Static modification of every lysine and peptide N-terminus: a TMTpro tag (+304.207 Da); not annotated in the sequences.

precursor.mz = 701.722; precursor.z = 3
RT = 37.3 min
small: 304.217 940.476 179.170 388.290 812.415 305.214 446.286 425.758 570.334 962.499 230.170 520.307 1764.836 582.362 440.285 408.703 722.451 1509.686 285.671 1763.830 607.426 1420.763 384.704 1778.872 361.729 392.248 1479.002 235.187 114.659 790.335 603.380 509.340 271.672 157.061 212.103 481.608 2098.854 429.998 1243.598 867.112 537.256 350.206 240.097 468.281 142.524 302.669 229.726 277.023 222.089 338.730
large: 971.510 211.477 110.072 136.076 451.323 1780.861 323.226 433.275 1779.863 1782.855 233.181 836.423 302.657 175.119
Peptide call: SQYEQLAEQN[Deamidated]RK
Confidence: very strong
PTMs: deamidation on N10 | Molecular formula: C78[13C]14H149N21[15N]4O30 | Bond coverage: 8 of 11 | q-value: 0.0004 | From protein: Keratin, type I cytoskeletal 10 (KRT10, P13645) | Position in protein: 323-334 | Organism: Homo sapiens | Residues the ladder does not order: Y3-E4, L6-E8
Ion assignments: 451.323 [y1], 607.426 [y2], 304.217 [y2++], 722.451 [y3], 361.729 [y3++], 425.758 [y4++], 392.248 [b1], 520.307 [b2], 812.415 [b4], 940.476 [b5], 136.076 [Imm-Y], 305.214 [whole tag]

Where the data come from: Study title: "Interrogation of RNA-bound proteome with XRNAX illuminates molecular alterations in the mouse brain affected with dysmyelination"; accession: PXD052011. organism=Mus musculus. Recorded for this sample: material: whole brain. Protease used: trypsin. The mass spectrometer used was Q Exactive HF-X, with HCD as the fragmentation method.